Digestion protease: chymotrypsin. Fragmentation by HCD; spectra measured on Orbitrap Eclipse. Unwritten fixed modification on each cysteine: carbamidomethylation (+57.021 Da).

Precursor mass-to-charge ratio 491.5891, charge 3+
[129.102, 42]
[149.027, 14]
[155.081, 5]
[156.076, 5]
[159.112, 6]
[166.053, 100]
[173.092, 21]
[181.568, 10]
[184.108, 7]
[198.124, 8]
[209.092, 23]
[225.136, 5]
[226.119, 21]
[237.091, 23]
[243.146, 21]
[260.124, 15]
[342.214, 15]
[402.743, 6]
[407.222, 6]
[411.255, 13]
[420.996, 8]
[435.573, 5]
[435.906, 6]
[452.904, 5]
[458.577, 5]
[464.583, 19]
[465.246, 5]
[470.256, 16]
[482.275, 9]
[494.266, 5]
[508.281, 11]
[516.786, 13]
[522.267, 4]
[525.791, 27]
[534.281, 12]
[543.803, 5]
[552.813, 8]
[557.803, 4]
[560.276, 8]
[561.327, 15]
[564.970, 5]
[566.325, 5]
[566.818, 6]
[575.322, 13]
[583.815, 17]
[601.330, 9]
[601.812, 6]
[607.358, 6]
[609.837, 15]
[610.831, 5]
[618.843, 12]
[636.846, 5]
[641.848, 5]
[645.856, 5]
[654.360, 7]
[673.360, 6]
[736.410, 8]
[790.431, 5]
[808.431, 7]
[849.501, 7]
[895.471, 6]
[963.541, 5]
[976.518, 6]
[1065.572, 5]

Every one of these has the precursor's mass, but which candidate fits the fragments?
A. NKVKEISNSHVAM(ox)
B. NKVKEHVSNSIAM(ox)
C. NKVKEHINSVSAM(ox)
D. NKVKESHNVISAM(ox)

Choose C, NKVKEHINSVSAM(ox).

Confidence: 0.99
Fragment assignments: 166.053: y1; 173.092: y2-64; 225.136: b2-18; 226.119: b2-17; 237.091: y2; 243.146: b2; 260.124: y3-64; 342.214: b3; 470.256: precursor-64^3+; 482.275: b8^2+; 516.786: b9-18^2+; 525.791: b9^2+; 566.325: b10-18^2+; 566.818: b10-17^2+; 575.322: b10^2+; 609.837: b11-18^2+; 618.843: b11^2+; 645.856: b12-17^2+; 654.360: b12^2+; 736.410: b6; 849.501: b7; 963.541: b8